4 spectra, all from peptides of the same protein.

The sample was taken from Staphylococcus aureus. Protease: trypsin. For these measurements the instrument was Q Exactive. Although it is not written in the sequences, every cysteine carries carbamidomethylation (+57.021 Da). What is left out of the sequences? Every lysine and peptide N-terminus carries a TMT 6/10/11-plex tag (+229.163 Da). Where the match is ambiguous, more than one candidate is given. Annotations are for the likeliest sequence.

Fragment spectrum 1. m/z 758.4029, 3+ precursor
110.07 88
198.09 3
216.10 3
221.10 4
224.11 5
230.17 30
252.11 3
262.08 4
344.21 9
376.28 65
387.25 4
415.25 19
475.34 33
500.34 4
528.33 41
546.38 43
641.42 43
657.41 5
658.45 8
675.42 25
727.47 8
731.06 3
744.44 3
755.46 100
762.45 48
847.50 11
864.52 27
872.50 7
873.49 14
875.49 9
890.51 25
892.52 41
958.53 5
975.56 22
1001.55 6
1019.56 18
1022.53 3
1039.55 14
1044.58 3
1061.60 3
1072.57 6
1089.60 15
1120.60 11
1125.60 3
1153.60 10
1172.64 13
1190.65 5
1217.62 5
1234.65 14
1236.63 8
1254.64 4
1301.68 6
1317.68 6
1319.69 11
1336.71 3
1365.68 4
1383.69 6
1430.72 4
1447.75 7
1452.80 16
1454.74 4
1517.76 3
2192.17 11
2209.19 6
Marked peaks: 376.28: y1 +K | 475.34: y2 +V | 546.38: y3 +A | 675.42: y4 +E | 762.45: y5 +S | 890.51: y6 +Q | 1019.56: y7 +E | 1120.60: y8 +T | 1234.65: y9 +N | 344.21: b1 +N | 415.25: b2 +A | 528.33: b3 +L | 641.42: b4 +L | 755.46: b5 +N | 892.52: b6 +H | 1039.55: b7 +M[Oxidation] | 1153.60: b8 +N | 1254.64: b9 +T | 1383.69: b10 +E | 657.41: y4-H2O | 744.44: y5-H2O | 872.50: y6-H2O | 873.49: y6-NH3 | 1001.55: y7-H2O | 1217.62: y9-NH3 | 1317.68: y10-CH4SO | 1454.74: y11-CH4SO | 875.49: b6-NH3 | 975.56: b7-CH4SO | 1022.53: b7-NH3 | 1089.60: b8-CH4SO | 1190.65: b9-CH4SO | 1236.63: b9-H2O | 1319.69: b10-CH4SO | 1365.68: b10-H2O | 1447.75: b11-CH4SO | 387.25: a2 | 500.34: a3 | 727.47: a5 | 864.52: a6 | 1125.60: a8 | 198.09: internal NT-H2O | 216.10: internal NT | 224.11: internal NH-CO | 252.11: internal NH | 262.08: internal M[Oxidation]N | 110.07: Imm-H | 230.17: cleaved tag
Assignment: NALLNHM[Oxidation]NTEQSEAVK, probability 99%

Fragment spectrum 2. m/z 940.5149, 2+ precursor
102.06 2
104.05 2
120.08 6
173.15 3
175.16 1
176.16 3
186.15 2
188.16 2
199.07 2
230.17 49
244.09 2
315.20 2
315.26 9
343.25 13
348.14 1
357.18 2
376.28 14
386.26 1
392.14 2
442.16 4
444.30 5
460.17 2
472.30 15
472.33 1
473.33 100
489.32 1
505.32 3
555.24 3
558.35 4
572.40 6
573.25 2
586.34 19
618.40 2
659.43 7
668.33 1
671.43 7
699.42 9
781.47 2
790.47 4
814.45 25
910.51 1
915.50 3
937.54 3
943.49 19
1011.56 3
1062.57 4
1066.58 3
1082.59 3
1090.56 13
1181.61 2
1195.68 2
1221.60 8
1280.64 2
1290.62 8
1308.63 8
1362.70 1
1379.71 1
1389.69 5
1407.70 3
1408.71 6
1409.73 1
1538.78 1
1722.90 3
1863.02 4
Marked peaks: 376.28: y1 +K | 473.33: y2 +P | 572.40: y3 +V | 659.43: y4 +S | 790.47: y5 +M | 937.54: y6 +F | 1066.58: y7 +E | 1181.61: y8 +D | 343.25: b1 +L | 472.30: b2 +E | 586.34: b3 +N | 699.42: b4 +I | 814.45: b5 +D | 943.49: b6 +E | 1090.56: b7 +F | 1221.60: b8 +M | 1308.63: b9 +S | 1407.70: b10 +V | 1290.62: b9-H2O | 1389.69: b10-H2O | 315.26: a1 | 444.30: a2 | 558.35: a3 | 671.43: a4 | 915.50: a6 | 1062.57: a7 | 1280.64: a9 | 1379.71: a10 | 244.09: internal EN | 357.18: internal ENI | 392.14: internal DEF | 102.06: Imm-E | 104.05: Imm-M | 120.08: Imm-F | 230.17: cleaved tag
Assignment: LENIDEFMSVPK, probability 99%

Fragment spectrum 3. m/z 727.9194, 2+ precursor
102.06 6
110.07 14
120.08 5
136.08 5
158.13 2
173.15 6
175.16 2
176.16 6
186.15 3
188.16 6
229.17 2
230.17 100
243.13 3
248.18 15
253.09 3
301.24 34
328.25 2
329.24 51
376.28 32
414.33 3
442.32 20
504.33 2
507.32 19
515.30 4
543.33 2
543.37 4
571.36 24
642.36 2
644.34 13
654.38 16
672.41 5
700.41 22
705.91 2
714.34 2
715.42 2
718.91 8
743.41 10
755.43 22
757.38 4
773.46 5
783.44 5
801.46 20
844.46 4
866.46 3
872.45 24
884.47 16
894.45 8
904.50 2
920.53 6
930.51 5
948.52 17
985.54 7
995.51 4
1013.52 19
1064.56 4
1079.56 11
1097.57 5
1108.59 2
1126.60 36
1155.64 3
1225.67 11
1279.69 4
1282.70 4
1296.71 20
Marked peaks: 376.28: y1 +K | 507.32: y2 +M | 654.38: y3 +F | 755.43: y4 +T | 884.47: y5 +E | 1013.52: y6 +E | 1126.60: y7 +L | 329.24: b1 +V | 442.32: b2 +L | 571.36: b3 +E | 700.41: b4 +E | 801.46: b5 +T | 948.52: b6 +F | 1079.56: b7 +M | 866.46: y5-H2O | 995.51: y6-H2O | 1108.59: y7-H2O | 783.44: b5-H2O | 930.51: b6-H2O | 301.24: a1 | 414.33: a2 | 543.37: a3 | 672.41: a4 | 773.46: a5 | 920.53: a6 | 718.91: prec-H2O²⁺ | 243.13: internal LE | 102.06: Imm-E | 120.08: Imm-F | 230.17: cleaved tag
Assignment: VLEETFMK, probability 99%

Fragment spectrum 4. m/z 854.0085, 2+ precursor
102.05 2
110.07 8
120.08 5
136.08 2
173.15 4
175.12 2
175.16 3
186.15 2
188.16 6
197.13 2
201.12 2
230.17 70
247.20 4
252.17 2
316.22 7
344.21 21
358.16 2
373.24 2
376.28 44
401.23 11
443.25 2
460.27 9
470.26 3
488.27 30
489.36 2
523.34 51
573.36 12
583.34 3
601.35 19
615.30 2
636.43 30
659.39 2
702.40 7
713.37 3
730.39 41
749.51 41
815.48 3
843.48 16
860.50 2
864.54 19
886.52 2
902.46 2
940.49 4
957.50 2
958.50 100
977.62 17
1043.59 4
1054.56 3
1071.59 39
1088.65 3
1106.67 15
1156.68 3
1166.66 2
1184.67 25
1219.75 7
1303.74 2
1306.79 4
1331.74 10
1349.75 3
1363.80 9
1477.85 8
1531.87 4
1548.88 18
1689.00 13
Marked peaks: 376.28: y1 +K | 523.34: y2 +F | 636.43: y3 +I | 749.51: y4 +I | 864.54: y5 +D | 977.62: y6 +L | 1106.67: y7 +E | 1219.75: y8 +I | 1306.79: y9 +S | 1363.80: y10 +G | 344.21: b1 +N | 401.23: b2 +G | 488.27: b3 +S | 601.35: b4 +I | 730.39: b5 +E | 843.48: b6 +L | 958.50: b7 +D | 1071.59: b8 +I | 1184.67: b9 +I | 1331.74: b10 +F | 1088.65: y7-H2O | 470.26: b3-H2O | 583.34: b4-H2O | 713.37: b5-NH3 | 940.49: b7-H2O | 1054.56: b8-NH3 | 1166.66: b9-H2O | 316.22: a1 | 373.24: a2 | 460.27: a3 | 573.36: a4 | 702.40: a5 | 815.48: a6 | 1043.59: a8 | 1156.68: a9 | 1303.74: a10 | 201.12: internal SI | 358.16: internal ELD | 443.25: internal SIEL | 102.05: Imm-E | 120.08: Imm-F | 230.17: cleaved tag
Assignment: NGSIELDIIFK, probability 99%

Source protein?
ATP-dependent DNA helicase PcrA (pcrA, P64318).

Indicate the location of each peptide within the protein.
NALLNHMNTEQSEAVK (2-17), VLEETFMK (361-368), LENIDEFMSVPK (504-515), NGSIELDIIFK (701-711).

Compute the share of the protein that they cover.
Together they cover 47 out of 730 residues (6%).